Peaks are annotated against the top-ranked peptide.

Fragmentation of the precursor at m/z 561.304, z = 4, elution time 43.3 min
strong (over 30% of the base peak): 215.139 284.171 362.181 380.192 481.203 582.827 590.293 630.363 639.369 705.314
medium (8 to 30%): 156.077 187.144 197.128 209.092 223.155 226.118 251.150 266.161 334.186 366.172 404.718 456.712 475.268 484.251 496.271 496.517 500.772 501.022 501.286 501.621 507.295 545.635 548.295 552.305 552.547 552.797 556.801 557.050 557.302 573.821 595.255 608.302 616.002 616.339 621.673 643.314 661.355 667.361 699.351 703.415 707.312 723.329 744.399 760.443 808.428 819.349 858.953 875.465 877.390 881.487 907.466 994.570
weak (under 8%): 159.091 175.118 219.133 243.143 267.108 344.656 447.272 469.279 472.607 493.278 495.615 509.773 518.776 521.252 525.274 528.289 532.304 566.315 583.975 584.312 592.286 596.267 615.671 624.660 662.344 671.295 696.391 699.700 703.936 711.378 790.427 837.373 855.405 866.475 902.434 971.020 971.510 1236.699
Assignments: y12 2+ 639.369, y11 2+ 582.827, b3-H2O 362.181, a2 215.139, b3 380.192, y2 284.171, b6-H2O 705.314, y12-H2O 2+ 630.363, int HLDN(+0.98) 481.203, y14 3+ 507.295, int LH 251.150, b6 723.329, y18 3+ 667.361, y11-H2O 2+ 573.821, precursor-NH3 4+ 557.050, y2-H2O 266.161, precursor-NH3 4+ isotope 557.302, precursor-H2O 4+ 556.801, int LH-CO 223.155, b5 608.302, y8 808.428, b4-H2O 475.268, y4 484.251, y13 2+ 703.415, y18 4+ isotope 501.022, y18 4+ 500.772, int VP 197.128, y15 3+ 545.635, y16 2+ 875.465, y17 3+ 621.673, y8 2+ 404.718, y14 2+ 760.443, y16 3+ isotope 584.312, y13 3+ 469.279, y7 711.378, b18-NH3 2+ 971.510, b4 493.278, y8-H2O 790.427, y16 3+ 583.975, int EH 267.108, b7 837.373, y10 2+ 532.304, b18-H2O 2+ 971.020, int NK 243.143
Putative peptide: ELHLDN(+0.98)NKLTRVPGGLAEHK - confident
PTMs: deamidation on N6; Bond coverage: 13 of 19; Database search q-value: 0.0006; Source protein: Decorin (DCN, P07585); Species: Homo sapiens; Residues the ladder does not order: E1-L2, R11-V12, G14-L16, A17-E18, H19-K20

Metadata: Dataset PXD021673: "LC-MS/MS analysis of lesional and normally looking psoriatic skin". organism=Homo sapiens. Sample details: material: healthy skin; clinical group: healthy volunteer. Protease: trypsin. Spectra from Q Exactive, fragmentation method HCD.